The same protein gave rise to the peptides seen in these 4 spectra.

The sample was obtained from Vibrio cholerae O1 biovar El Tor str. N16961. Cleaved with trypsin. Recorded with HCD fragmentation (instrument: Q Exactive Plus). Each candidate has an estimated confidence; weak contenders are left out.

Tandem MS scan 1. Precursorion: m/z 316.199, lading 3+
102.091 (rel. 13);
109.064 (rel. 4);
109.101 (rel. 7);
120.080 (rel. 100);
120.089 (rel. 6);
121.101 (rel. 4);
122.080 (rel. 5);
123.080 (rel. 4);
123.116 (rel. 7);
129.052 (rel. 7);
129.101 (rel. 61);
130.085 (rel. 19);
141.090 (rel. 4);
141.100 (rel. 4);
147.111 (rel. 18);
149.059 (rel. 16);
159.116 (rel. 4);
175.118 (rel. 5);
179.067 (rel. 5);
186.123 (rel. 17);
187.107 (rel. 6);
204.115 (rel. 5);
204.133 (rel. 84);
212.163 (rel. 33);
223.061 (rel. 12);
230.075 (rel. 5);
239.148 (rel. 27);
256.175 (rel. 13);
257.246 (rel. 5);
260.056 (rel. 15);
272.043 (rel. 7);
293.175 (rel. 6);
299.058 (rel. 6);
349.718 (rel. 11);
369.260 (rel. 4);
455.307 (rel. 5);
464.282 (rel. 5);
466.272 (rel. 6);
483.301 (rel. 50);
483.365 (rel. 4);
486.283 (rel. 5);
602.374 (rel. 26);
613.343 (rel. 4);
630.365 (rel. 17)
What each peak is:
- 120.080: b2-NH3^2
- 204.133: y2
- 129.101: y1-H2O
- 483.301: b4
- 239.148: b2-NH3
- 602.374: a5
- 130.085: y1-NH3
- 147.111: y1
- 186.123: y2-H2O
- 630.365: b5
- 256.175: b2
- 187.107: y2-NH3
- 466.272: b4-NH3
- 464.282: y4
- 455.307: a4
- 613.343: b5-NH3
- 369.260: b3
ID: VRLNFLGK 99%

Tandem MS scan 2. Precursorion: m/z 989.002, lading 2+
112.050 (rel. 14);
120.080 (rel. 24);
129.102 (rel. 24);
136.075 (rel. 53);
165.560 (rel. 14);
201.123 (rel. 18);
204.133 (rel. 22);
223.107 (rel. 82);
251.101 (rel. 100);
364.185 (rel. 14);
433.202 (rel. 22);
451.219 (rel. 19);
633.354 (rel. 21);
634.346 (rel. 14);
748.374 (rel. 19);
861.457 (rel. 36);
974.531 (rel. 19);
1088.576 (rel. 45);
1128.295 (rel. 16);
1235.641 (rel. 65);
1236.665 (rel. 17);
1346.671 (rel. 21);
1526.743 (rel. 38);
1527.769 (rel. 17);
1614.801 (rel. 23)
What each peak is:
- 251.101: b2
- 223.107: a2
- 1235.641: y11
- 136.075: imm(Y)
- 1088.576: y10
- 1526.743: y13
- 861.457: y8
- 129.102: y1-H2O
- 120.080: imm(F)
- 204.133: y2
- 433.202: b4-H2O
- 1346.671: y12-NH3
- 633.354: y6
- 451.219: b4
- 974.531: y9
- 748.374: y7
- 201.123: int(IS)
- 364.185: b3
ID: SYISYQFNLLDSDKVGK 99%

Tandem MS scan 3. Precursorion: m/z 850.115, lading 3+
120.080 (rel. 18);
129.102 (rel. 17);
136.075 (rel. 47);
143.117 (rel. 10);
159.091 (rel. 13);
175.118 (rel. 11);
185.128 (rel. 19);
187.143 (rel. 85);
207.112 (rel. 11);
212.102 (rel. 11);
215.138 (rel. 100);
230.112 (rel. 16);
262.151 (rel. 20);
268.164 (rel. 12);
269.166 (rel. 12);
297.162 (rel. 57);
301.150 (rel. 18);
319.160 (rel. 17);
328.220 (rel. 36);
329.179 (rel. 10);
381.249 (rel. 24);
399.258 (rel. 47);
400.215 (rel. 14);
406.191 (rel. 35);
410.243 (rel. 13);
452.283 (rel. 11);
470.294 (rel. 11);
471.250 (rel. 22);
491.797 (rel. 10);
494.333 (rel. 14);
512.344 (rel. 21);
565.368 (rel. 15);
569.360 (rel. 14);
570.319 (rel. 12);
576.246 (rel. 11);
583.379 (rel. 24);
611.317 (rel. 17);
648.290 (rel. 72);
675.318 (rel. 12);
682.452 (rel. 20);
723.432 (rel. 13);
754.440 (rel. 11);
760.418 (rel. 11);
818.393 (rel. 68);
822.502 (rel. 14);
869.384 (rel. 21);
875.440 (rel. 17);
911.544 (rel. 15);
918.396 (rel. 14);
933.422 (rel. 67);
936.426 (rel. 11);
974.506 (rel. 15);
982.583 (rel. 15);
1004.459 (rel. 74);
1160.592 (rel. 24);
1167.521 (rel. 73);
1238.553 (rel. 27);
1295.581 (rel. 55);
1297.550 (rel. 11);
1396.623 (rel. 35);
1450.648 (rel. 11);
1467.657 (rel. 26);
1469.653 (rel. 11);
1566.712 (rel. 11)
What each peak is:
- 215.138: b2
- 187.143: a2
- 1004.459: y10
- 1167.521: y11
- 648.290: y6
- 818.393: y8
- 933.422: y9
- 1295.581: y13
- 399.258: b4
- 136.075: imm(Y)
- 328.220: b3
- 406.191: y4
- 1396.623: y14
- 1238.553: y12
- 1467.657: y15
- 381.249: b4-H2O
- 583.379: b6
- 512.344: b5
- 682.452: b7
- 185.128: int(IA)
- 301.150: y3-H2O
- 319.160: y3
- 129.102: y1-H2O
- 230.112: int(SAA)
- 565.368: b6-H2O
- 911.544: b10
- 982.583: b11
- 494.333: b5-H2O
- 822.502: b9-H2O
- 212.102: int(SAA-H2O)
- 1450.648: y15-NH3
- 1566.712: y16
- 329.179: int(AVSA)
ID: TLIALAVSAAAVATGAYADGINQSGDK 99%

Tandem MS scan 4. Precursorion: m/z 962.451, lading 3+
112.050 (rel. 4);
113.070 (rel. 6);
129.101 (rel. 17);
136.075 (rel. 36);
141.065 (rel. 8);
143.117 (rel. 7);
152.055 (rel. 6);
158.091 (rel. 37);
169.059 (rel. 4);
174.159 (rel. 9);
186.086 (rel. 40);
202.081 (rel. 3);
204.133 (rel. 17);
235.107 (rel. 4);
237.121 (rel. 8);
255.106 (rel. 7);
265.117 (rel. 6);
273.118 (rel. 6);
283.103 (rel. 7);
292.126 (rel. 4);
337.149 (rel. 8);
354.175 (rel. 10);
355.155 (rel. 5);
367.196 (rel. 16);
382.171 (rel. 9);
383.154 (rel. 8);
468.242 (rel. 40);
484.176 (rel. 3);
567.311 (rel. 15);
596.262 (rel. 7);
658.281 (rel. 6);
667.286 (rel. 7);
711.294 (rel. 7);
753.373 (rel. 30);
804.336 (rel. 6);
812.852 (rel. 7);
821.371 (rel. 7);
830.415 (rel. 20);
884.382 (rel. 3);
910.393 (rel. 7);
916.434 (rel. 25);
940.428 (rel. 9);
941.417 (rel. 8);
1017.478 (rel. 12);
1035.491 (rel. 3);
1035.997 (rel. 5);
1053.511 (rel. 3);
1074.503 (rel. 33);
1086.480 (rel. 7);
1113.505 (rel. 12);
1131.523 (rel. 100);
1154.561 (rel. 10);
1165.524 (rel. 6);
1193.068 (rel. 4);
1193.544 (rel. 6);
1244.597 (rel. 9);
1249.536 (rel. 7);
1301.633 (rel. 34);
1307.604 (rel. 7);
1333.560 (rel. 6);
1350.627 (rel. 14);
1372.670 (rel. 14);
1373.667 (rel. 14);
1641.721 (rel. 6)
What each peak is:
- 1131.523: y11
- 468.242: y4
- 186.086: b2
- 158.091: a2
- 136.075: imm(Y)
- 1301.633: y13
- 1074.503: y10
- 753.373: y7
- 916.434: y8
- 129.101: y1-H2O
- 204.133: y2
- 367.196: y3
- 567.311: y5
- 1350.627: y25^2
- 1373.667: y14+i
- 1372.670: y14
- 1017.478: y9
- 1113.505: y11-H2O
- 1244.597: y12
- 237.121: int(YT-CO)
- 812.852: b15-NH3^2
- 1086.480: b10
- 255.106: b3-H2O
- 821.371: b15^2
- 667.286: b12-NH3^2
- 1249.536: b11
- 265.117: int(YT)
- 273.118: b3
- 1333.560: b12-NH3
- 1641.721: b15
- 1035.997: y19^2+i
- 1193.068: y22^2
- 169.059: b2-NH3
- 235.107: int(YA)
- 292.126: int(YAG)
- 484.176: b5-NH3
- 202.081: int(SN)
- 1035.491: y19^2
ID: NASNNSLDNRYTYAGIGGTYGEVTYGK 99%

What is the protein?
Outer membrane protein U (ompU, P0C6Q6).

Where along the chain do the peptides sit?
TLIALAVSAAAVATGAYADGINQSGDK (4-30), VRLNFLGK (66-73), NASNNSLDNRYTYAGIGGTYGEVTYGK (98-124), SYISYQFNLLDSDKVGK (310-326).

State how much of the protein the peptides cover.
Sequence coverage: 79/341 residues, 23%.